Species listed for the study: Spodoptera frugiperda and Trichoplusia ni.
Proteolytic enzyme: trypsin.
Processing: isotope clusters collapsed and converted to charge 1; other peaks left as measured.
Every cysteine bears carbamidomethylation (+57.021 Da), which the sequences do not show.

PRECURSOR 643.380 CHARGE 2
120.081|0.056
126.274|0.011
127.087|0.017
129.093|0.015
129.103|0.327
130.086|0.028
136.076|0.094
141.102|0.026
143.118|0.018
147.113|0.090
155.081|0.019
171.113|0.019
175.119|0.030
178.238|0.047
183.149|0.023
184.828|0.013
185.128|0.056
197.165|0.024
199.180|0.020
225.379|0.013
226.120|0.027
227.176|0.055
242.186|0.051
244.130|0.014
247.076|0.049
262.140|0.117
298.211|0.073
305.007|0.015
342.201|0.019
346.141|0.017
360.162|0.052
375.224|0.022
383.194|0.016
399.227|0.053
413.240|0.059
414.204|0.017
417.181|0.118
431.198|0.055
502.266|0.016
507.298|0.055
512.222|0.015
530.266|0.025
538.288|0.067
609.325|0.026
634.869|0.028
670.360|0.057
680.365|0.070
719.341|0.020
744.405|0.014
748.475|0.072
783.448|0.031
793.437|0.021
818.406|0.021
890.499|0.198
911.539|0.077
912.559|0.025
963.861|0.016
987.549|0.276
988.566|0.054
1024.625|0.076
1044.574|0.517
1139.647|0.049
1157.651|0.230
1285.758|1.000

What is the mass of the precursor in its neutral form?
Taking the proton mass 1.00728 off the m/z and then multiplying by 2 gives 1284.745 Da.

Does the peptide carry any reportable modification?
The answer is no.

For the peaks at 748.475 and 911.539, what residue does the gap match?
They sit 163.064 apart, and that matches tyrosine (Y) (residue mass 163.063).

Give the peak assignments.
147.11 -> y1; 262.14 -> y2; 375.22 -> y3; 538.29 -> y4; 609.33 -> y5; 680.37 -> y6; 793.44 -> y7; 890.50 -> y8; 987.55 -> y9; 1044.57 -> y10; 1157.65 -> y11; 242.19 -> b2; 748.48 -> b8; 911.54 -> b9; 1024.63 -> b10; 1139.65 -> b11; 129.10 -> y1-H2O; 130.09 -> y1-NH3; 244.13 -> y2-H2O; 634.87 -> precursor-NH3^2+; 1285.76 -> precursor; 127.09 -> int GP-CO; 143.12 -> int LG-CO; 155.08 -> int GP; 171.11 -> int LG; 185.13 -> int LA; 136.08 -> Y immonium

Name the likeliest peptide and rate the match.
{"KLGPPLAAYLDK": "99%"}

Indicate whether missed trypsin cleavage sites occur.
Yes, 1: after K1.

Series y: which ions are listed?
y1, y2, y3, y4, y5, y6, y7, y8, y9, y10 and y11.

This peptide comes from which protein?
ATP synthase subunit b (LOC113502221, A0A7E5WGH6, Trichoplusia ni), residues 108 to 119.

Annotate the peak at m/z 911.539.
mz=911.539; ion=b9; description=the first 9 residues (KLGPPLAAY), charge 1+